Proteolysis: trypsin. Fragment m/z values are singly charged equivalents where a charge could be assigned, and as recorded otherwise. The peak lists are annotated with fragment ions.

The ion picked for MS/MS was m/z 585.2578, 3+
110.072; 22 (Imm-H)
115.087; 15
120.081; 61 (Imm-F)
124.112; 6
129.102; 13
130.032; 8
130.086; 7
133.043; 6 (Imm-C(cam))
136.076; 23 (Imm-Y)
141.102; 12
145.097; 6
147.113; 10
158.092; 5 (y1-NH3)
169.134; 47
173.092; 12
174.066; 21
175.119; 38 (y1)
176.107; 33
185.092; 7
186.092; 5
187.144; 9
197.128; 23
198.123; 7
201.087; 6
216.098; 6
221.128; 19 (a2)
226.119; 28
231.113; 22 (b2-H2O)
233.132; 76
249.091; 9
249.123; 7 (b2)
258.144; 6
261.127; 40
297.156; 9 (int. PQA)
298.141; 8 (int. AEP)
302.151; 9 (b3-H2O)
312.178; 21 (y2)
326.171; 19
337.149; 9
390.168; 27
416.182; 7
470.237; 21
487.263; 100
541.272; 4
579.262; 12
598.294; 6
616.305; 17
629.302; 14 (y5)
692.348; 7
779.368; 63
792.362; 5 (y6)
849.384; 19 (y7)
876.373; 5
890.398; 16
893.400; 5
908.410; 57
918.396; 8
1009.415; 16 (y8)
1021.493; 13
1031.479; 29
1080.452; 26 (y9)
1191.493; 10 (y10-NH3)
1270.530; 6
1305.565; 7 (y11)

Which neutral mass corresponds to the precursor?
1752.752 Da, i.e. (m/z − 1.00728) × 3.

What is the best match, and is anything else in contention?
FTAEPQAC(cam)GYSTEHR
Assignment confidence: confident
Other possibilities: nothing close

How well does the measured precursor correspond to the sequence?
Taking 585.2581 as the calculated m/z, the error equals -0.6 ppm.

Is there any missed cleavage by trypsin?
Missed cleavages: none.